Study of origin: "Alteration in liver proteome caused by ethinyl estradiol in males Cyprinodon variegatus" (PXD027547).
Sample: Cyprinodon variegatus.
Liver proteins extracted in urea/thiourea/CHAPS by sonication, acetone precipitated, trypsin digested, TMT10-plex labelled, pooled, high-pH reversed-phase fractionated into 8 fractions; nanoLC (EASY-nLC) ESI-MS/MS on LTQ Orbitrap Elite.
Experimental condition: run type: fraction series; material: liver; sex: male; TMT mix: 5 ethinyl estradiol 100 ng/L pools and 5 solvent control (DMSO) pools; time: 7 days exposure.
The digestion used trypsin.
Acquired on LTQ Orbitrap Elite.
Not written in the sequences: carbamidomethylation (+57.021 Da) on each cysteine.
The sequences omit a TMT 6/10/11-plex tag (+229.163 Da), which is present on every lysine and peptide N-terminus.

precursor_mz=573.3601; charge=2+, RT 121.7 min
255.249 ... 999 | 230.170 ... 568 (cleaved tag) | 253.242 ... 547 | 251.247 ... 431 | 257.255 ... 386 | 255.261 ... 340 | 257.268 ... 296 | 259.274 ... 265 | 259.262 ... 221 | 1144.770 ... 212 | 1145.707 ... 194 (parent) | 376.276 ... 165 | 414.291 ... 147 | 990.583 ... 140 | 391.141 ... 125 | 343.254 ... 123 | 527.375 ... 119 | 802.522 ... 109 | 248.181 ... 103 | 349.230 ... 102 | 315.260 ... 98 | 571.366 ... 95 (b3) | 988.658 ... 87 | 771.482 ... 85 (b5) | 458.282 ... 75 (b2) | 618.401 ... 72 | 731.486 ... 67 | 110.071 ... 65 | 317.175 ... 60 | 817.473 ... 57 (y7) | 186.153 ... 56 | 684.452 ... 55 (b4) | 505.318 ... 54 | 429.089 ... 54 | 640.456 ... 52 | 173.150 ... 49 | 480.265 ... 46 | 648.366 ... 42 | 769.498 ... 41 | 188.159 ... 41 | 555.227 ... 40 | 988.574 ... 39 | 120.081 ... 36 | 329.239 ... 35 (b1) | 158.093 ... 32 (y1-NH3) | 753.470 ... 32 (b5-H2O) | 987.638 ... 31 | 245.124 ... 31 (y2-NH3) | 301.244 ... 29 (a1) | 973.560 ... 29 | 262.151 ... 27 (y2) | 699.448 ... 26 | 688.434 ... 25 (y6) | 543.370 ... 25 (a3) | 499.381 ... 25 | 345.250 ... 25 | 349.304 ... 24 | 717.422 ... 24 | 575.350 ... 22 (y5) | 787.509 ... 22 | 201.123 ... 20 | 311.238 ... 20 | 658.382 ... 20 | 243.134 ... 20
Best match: VELLSLSR - 90%
PTMs: only the fixed ones
Elemental formula: C48[13C]4H93N12[15N]O15
Precursor mass error: +3.3 ppm
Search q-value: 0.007
Neutral mass: 1144.706 Da